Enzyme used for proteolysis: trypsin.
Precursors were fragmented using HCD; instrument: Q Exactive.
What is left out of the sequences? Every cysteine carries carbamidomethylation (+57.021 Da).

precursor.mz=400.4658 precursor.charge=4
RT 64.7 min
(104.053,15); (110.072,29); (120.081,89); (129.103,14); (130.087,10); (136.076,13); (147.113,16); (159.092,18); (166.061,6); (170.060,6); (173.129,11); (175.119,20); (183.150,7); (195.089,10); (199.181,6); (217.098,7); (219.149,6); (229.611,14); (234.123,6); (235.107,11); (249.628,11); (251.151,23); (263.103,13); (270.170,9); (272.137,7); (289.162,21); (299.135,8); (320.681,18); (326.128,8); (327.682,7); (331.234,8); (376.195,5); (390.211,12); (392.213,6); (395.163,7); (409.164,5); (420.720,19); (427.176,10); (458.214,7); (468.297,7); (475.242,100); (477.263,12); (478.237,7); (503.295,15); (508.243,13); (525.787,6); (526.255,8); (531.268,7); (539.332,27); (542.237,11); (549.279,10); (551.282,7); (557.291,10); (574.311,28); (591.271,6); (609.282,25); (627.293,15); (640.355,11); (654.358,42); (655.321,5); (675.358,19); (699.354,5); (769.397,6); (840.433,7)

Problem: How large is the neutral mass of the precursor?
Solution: A neutral mass of 1597.834 Da follows from (m/z − 1.00728) × 4.

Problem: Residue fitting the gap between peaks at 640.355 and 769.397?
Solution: Observed 129.042, residue mass 129.043, matched to glutamate (E).

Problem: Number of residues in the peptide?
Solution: Its length is 14 residues.

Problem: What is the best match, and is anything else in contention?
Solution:
1. LHPNSPLAEHLQSR (firm)

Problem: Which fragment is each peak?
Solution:
immonium H	110.072
b2	251.151
y1	175.119
y7^2	420.720
y5^2	320.681
y4	503.295
y8^2	477.263
y3	390.211
y5	640.355
b5	549.279
internal PNS	299.135
b5-18	531.268
y7	840.433
y9^2	525.787
y6	769.397
y6-18^2	376.195

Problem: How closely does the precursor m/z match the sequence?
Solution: The calculated value is m/z 400.4654, and the resulting error is +1.0 ppm.

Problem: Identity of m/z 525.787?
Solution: You are looking at y9^2 at m/z 525.787, which corresponds to the last 9 residues (PLAEHLQSR), charge 2+.

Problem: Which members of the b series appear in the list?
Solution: b2 and b5.